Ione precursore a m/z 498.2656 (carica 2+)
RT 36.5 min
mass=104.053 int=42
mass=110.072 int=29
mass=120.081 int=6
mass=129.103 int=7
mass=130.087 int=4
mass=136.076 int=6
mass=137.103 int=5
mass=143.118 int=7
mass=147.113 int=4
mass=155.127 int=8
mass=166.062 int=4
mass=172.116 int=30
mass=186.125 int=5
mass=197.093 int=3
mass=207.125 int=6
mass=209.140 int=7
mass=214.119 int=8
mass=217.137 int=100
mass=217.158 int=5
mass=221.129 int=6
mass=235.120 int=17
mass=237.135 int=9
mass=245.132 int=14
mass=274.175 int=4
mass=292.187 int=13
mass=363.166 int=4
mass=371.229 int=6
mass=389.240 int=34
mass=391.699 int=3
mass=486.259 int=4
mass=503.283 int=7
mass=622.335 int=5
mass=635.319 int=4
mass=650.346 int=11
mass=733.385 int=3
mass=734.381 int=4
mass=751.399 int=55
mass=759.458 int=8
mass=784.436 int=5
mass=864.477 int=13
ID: MLTFNPHK[Label:13C(6)15N(2)]
Assignment confidence: 99%
Formula: C39[13C]6H70N10[15N]2O11S | Precursor mass error: +1.7 ppm | Cleavages seen: 7 of 7 | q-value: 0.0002 | Neutral mass: 994.517 Da
Labelled peaks: 104.05 = imm. M; 110.07 = imm. H; 120.08 = imm. F; 155.13 = y1; 207.13 = internal PH-CO; 217.14 = a2; 235.12 = internal PH; 245.13 = b2; 274.18 = y2-H2O; 292.19 = y2; 363.17 = internal TFN; 371.23 = y3-H2O; 389.24 = y3; 486.26 = y4-NH3; 503.28 = y4; 650.35 = y5; 733.39 = y6-H2O; 751.40 = y6; 864.48 = y7

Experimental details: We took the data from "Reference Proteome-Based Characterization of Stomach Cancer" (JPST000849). The sample material stems from Homo sapiens. Sample conditions: strain: SNU-1; material: cells; health: stomach cancer; fraction: fraction 7. Peptides were produced with trypsin as the protease. MS/MS on Q Exactive, fragmentation by HCD.